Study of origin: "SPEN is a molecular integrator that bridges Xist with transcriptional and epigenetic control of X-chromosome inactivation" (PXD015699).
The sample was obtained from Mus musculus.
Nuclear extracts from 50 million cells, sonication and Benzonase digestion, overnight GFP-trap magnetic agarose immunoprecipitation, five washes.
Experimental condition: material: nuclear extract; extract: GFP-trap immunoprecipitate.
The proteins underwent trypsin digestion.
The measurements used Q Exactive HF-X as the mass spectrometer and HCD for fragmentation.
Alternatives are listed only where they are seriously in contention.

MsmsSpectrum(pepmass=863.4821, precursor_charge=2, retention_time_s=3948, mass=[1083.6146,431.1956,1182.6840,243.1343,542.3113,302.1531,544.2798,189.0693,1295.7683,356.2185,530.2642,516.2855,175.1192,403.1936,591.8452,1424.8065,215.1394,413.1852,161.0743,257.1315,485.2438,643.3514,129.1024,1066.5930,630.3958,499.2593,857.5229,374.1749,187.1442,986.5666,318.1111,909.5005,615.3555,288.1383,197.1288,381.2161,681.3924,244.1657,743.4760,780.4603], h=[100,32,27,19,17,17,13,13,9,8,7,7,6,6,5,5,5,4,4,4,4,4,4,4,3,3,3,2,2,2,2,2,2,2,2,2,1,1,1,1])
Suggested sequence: GMLEIVPENIKVVER, 99%
Modifications: none
Chemical formula: C76H132N20O23S
Calculated mass: 1724.9495 Da
Mass error: +0.1 ppm
Cleavages seen: 10 of 14
Protein: Nuclear receptor corepressor 1 (Ncor1, Q60974)
Position in protein: 1427-1441
Species: Mus musculus
Peak identities: a(2) (161.0743); y(1) (175.1192); b(2) (189.0693); int(VP) (197.1288); int(LE-28) (215.1394); int(LE) (243.1343); b(3) (302.1531); int(LEI) (356.2185); int(MLE) (374.1749); b(4)-18 (413.1852); b(4) (431.1956); a(5) (516.2855); y(9)^2 (542.3113); b(5) (544.2798); y(10)^2 (591.8452); a(6) (615.3555); y(5) (630.3958); b(6) (643.3514); int(PENIKV) (681.3924); y(6) (743.4760); y(7) (857.5229); y(8) (986.5666); y(9)-17 (1066.5930); y(9) (1083.6146); y(10) (1182.6840); y(11) (1295.7683); y(12) (1424.8065)